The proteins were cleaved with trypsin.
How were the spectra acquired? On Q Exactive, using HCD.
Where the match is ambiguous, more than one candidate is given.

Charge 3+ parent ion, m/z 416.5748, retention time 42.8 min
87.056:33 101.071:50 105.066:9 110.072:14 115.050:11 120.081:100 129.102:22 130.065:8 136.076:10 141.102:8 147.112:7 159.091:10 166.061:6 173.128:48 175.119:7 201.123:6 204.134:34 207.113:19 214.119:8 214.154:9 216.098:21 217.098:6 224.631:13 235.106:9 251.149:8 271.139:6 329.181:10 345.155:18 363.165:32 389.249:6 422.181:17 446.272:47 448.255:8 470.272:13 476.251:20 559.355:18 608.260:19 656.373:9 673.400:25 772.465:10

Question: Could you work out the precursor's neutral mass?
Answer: Take the m/z, subtract 1.00728, multiply what remains by 3, and you get 1246.703 Da.

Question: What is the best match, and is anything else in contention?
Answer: FSQIVNLK[GG]GK 99%

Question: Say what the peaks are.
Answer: 120.081 is Imm-F, 101.071 is Imm-Q, 446.272 is y3, 204.134 is y2, 87.056 is Imm-N, 363.165 is b3, 673.400 is y5, 129.102 is y1-H2O, 216.098 is internal SQ, 476.251 is b4, 207.113 is a2, 345.155 is b3-H2O, 559.355 is y4, 470.272 is internal NLK[GG], 772.465 is y6, 329.181 is internal SQI, 656.373 is y5-NH3, 235.106 is b2, 214.119 is internal VN, 448.255 is a4, 147.112 is y1, 217.098 is b2-H2O

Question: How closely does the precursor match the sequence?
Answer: Using the theoretical m/z of 416.5751, one obtains an error of -0.6 ppm.

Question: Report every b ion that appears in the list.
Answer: b2, b3 and b4.